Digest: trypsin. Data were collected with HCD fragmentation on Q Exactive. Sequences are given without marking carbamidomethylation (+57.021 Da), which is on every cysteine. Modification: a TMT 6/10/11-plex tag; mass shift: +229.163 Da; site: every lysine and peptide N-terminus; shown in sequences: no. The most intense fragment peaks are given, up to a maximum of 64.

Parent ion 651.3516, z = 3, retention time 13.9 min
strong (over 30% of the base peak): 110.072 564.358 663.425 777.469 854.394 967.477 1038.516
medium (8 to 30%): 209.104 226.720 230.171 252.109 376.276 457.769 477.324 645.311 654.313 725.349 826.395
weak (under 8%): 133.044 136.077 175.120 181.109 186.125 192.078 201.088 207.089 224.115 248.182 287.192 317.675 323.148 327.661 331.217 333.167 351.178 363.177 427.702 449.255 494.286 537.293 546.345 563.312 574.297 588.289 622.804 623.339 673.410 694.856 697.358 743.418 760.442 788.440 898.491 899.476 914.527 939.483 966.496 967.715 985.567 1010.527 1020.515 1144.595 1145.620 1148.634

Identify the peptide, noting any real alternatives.
TYCAEIAHNVSTK
Estimated confidence: 99%

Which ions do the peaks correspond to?
376.276 y1
477.324 y2
564.358 y3
663.425 y4
777.469 y5
914.527 y6
457.769 y6++
985.567 y7
331.217 b1
494.286 b2
654.313 b3
725.349 b4
854.394 b5
967.477 b6
1038.516 b7
588.289 b8++
645.311 b9++
546.345 y3-H2O
760.442 y5-NH3
449.255 y6-NH3++
1020.515 b7-H2O
697.358 a4
826.395 a5
939.483 a6
1010.527 a7
181.109 AH-CO internal
201.088 AE internal
209.104 AH internal
224.115 HN-CO internal
252.109 HN internal
323.148 AHN internal
351.178 HNV internal
110.072 Imm-H
133.044 Imm-C(cam)
136.077 Imm-Y
230.171 tag ion